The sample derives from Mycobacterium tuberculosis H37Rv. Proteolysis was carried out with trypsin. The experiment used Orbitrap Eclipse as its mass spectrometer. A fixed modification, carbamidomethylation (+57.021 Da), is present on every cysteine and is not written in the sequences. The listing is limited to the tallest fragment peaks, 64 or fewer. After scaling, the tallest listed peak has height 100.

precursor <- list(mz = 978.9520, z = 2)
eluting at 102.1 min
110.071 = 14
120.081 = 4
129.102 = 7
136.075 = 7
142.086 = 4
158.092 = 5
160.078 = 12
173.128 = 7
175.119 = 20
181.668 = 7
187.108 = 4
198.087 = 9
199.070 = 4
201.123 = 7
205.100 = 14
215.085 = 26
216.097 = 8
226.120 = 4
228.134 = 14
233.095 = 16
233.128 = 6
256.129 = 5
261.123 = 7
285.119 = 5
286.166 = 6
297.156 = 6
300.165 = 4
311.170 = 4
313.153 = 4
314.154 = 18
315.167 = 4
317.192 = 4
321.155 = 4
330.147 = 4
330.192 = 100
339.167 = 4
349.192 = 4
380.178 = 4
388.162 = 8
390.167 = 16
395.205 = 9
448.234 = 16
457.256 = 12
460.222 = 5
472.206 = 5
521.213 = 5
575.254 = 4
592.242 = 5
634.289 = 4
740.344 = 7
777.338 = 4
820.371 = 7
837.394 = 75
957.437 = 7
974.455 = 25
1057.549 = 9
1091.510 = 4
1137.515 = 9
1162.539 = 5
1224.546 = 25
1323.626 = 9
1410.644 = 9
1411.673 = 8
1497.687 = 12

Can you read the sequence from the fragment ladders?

Precursor neutral mass is 1955.889 Da (m/z 978.9520, charge state 2+).

The y series is read from the C-terminus and starts from water plus a proton (19.018):
y1 175.119: +156.101 = R
y3 317.192: +142.073 = tentatively A + A
y4 448.234: +131.042 = M
y6 740.344: +292.110 = a gap that fits E + Y (order open)
y7 837.394: +97.050 = P
y8 974.455: +137.061 = H
y9 1137.515: +163.060 = Y
y10 1224.546: +87.031 = S
y11 1323.626: +99.080 = V
y12 1410.644: +87.018 = S
y13 1497.687: +87.043 = S
Mass difference, last y ion to MH+: 459.21 = an open gap

The b-ion series, read from the N-terminus, with a start of 1.007 (one proton):
b2 233.095: +232.088 = a gap that fits M + T (order open)
b4 460.222: +227.127 = a gap that fits A + R, or L/I + N, or Q + V (order open)
b6 634.289: +174.067 = tentatively S + S

Result: [gap 232.088][gap 227.127]SSVSYHP[gap 292.110]M[gap 142.073]R, incomplete where a mass is shown.

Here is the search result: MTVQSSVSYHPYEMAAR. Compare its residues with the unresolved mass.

MT accounts for the 232.088 gap (calc. 232.088).
VQ accounts for the 227.127 gap (calc. 227.127).
YE accounts for the 292.110 gap (calc. 292.106).
AA accounts for the 142.073 gap (calc. 142.074).
Total: 1955.887 Da calculated, 1955.889 Da from the precursor.

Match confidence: 99%
Peaks accounted for: 175.119 -> y1 | 317.192 -> y3 | 448.234 -> y4 | 740.344 -> y6 | 837.394 -> y7 | 974.455 -> y8 | 1137.515 -> y9 | 1224.546 -> y10 | 1323.626 -> y11 | 1410.644 -> y12 | 1497.687 -> y13 | 233.095 -> b2 | 460.222 -> b4 | 634.289 -> b6 | 158.092 -> y1-NH3 | 300.165 -> y3-NH3 | 957.437 -> y8-NH3 | 215.085 -> b2-H2O | 314.154 -> b3-H2O | 205.100 -> a2 | 173.128 -> int TV-CO | 187.108 -> int SV | 198.087 -> int QS-H2O | 201.123 -> int TV | 216.097 -> int QS | 228.134 -> int VQ | 233.128 -> int PY-CO | 261.123 -> int PY | 297.156 -> int VQS-H2O | 315.167 -> int VQS | 388.162 -> int SYH | 390.167 -> int PYE | 592.242 -> int PYEMA | 110.071 -> H immonium | 136.075 -> Y immonium